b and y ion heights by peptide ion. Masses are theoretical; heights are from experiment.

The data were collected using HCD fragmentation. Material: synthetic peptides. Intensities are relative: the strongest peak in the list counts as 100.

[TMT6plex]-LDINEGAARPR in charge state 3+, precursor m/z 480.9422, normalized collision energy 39
175.119(17) [y_1] 214.640(1) [y_3++] 250.159(3) [y_4++] 272.172(26) [y_2] 285.677(3) [y_5++]
314.188(57) [y_6++] 343.254(12) [b_1] 378.709(5) [y_7++] 435.731(8) [y_8++] 458.281(100) [b_2]
492.273(40) [y_9++] 499.310(5) [y_4] 549.786(11) [y_10++] 570.347(5) [y_5] 571.365(28) [b_3]
627.369(12) [y_6] 633.854(7) [b_10++] 685.408(24) [b_4] 756.411(3) [y_7] 814.451(6) [b_5]
870.454(3) [y_8] 871.472(5) [b_6] 942.509(2) [b_7] 1098.565(1) [y_10]

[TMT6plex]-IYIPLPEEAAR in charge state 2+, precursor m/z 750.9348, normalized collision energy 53
175.119(64) [y_1] 246.156(9) [y_2] 317.193(17) [y_3] 343.254(100) [b_1] 446.236(9) [y_4]
506.318(47) [b_2] 619.402(17) [b_3] 672.331(4) [y_6] 829.539(1) [b_5] 882.468(3) [y_8]

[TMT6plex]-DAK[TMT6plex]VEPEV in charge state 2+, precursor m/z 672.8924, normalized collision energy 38
247.129(2) [y_2] 344.182(19) [y_3] 345.197(15) [b_1] 416.234(4) [b_2] 436.784(19) [b_4++]
500.797(7) [y_7++] 501.305(100) [b_5++] 549.832(10) [b_6++] 614.353(32) [b_7++] 773.492(5) [b_3]
872.561(4) [b_4] 929.551(1) [y_6] 1000.588(5) [y_7] 1001.603(10) [b_5]

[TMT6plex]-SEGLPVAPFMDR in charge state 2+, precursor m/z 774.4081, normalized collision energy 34
175.119(100) [y_1] 290.146(4) [y_2] 317.202(21) [b_1] 421.186(4) [y_3] 446.245(35) [b_2]
466.737(1) [y_8++] 503.266(41) [b_3] 568.255(2) [y_4] 616.350(90) [b_4] 665.308(19) [y_5]
713.403(6) [b_5] 736.345(12) [y_6] 812.472(28) [b_6] 835.413(3) [y_7] 883.509(37) [b_7]
932.466(56) [y_8] 1045.550(3) [y_9] 1102.571(17) [y_10] 1127.630(3) [b_9] 1231.614(7) [y_11]
1373.697(13) [b_11]